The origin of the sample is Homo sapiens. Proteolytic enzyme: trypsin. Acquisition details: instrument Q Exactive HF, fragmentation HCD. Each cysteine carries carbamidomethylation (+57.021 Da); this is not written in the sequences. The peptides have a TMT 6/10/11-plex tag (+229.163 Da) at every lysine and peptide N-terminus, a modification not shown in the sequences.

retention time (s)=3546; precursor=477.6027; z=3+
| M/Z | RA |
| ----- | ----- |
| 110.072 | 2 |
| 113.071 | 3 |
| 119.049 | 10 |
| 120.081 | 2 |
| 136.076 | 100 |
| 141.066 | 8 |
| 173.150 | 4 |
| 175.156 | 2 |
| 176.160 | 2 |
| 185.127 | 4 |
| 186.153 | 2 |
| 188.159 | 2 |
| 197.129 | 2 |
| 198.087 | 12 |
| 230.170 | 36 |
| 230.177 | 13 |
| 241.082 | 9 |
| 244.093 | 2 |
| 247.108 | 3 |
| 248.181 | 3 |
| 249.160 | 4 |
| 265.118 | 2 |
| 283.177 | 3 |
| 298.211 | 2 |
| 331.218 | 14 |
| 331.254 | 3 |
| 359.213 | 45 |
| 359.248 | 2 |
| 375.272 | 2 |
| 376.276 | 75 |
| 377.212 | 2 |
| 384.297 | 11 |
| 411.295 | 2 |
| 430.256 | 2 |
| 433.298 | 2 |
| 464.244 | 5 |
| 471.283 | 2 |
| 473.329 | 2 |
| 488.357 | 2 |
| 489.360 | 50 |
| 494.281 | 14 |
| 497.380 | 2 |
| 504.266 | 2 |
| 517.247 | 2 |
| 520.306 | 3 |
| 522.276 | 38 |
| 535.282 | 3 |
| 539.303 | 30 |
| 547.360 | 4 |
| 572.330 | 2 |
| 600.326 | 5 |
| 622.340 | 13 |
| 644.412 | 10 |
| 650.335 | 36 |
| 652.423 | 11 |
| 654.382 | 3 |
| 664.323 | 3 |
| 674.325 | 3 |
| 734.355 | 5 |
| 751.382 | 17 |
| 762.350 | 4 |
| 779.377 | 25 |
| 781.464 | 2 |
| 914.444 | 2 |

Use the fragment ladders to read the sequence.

From precursor m/z 477.6027 and charge 3+, the neutral mass comes to 1429.786 Da.

y ions read from the C-terminal end; the starting point is water plus a proton (19.018):
y1 376.276: +357.258 = K(+229.16)
y2 489.360: +113.084 = L/I
y3 652.423: +163.063 = Y
y4 781.464: +129.041 = E
End of the y ladder to MH+: 649.33 = an unresolved gap

b ladder as read from the N-terminus, with a proton (1.007) as the base:
b1 359.213: +358.206 = E with the terminal +229.16
b2 522.276: +163.063 = Y
b3 650.335: +128.059 = Q
b4 779.377: +129.042 = E
Last b ion to MH+ minus water: 633.41 = an unresolved gap

The spectrum matches EYQEYLK, whose calculated mass is 1429.786 Da. Note that the steps do not separate L from I.

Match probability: 0.99
Assignments:
Y immonium 136.076
cleaved tag 230.170
a1 331.218
b1 359.213
y1-NH3 359.248
y1 376.276
y2 489.360
a2 494.281
b2-H2O 504.266
b2 522.276
a3 622.340
b3 650.335
y3 652.423
a4 751.382
b4-NH3 762.350
b4 779.377
y4 781.464